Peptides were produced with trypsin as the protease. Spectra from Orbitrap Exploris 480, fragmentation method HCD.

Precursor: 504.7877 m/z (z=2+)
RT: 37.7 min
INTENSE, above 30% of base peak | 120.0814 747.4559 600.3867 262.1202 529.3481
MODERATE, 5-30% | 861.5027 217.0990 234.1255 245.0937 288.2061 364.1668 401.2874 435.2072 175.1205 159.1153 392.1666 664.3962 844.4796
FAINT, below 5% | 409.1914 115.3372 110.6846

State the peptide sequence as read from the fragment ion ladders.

Precursor m/z 504.7877, charge 2+, neutral mass 1007.561 Da.

The y series is read from the C-terminus and starts from water plus a proton (19.018):
y1 175.1205: +156.1027 = R
y2 288.2061: +113.0856 = L/I
y3 401.2874: +113.0813 = L/I
y4 529.3481: +128.0607 = Q
y5 600.3867: +71.0386 = A
y6 747.4559: +147.0692 = F
y7 861.5027: +114.0468 = N
Remaining mass between the last y ion and MH+: 147.07 = F

With a proton (1.007) as the starting point, the b ladder from the N-terminus reads:
b2 262.1202: +261.1129 = a gap (could be F + N, in either order)
b3 409.1914: +147.0712 = F

FNFAQLLR matches; calculated mass 1007.555 Da. The steps do not tell L from I, so the letters chosen there are not shown by the ladders.

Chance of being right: 99%
Identified fragments: imm. F 120.0814 | y1 175.1205 | a2 234.1255 | b2-NH3 245.0937 | b2 262.1202 | y2 288.2061 | b3-NH3 392.1666 | y3 401.2874 | b3 409.1914 | y4 529.3481 | y5 600.3867 | y6 747.4559 | y7-NH3 844.4796 | y7 861.5027